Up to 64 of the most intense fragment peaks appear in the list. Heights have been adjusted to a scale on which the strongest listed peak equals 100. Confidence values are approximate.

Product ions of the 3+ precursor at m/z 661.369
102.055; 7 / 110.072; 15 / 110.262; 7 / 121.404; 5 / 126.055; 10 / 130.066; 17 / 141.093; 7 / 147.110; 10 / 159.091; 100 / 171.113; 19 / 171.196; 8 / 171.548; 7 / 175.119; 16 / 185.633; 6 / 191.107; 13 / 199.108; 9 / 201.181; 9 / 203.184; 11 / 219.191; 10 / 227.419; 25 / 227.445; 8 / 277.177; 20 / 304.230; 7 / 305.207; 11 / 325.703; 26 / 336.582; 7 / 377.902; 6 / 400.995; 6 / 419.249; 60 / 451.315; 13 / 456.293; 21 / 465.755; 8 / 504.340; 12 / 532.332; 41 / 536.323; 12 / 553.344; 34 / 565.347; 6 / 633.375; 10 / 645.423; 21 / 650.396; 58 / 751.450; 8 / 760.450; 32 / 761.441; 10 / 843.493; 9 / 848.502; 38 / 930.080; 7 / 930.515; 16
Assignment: (itraq8)-NILDTSWPTPPPALR
Est. probability: 99%
Modified residues: an iTRAQ 8-plex tag on the N-terminus
Formula: C84[13C]7H144N23[15N]O25
Theoretical neutral mass: 1981.0940 Da
Explained intensity: 69%
Bond coverage: 10 of 14
Observed mass: 1981.085 Da
Marked peaks: 159.091 immonium W, 171.113 internal PT-CO, 175.119 y1, 199.108 internal PT, 277.177 y5++, 325.703 y6++, 419.249 b1, 456.293 y4, 504.340 a2, 532.332 b2, 536.323 y5-NH3, 553.344 y5, 633.375 y6-NH3, 645.423 b3, 650.396 y6, 751.450 y7, 760.450 b4, 843.493 b5-H2O, 848.502 y8, 930.515 b6-H2O

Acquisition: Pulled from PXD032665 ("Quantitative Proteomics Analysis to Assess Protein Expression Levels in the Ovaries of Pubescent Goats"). The sample under study is from Capra hircus. Conditions of this sample: strain: Anhui white goat; material: ovary; itraq mix: prepubertal and pubertal ovaries. Protease: trypsin. The measurements were made on Q Exactive HF.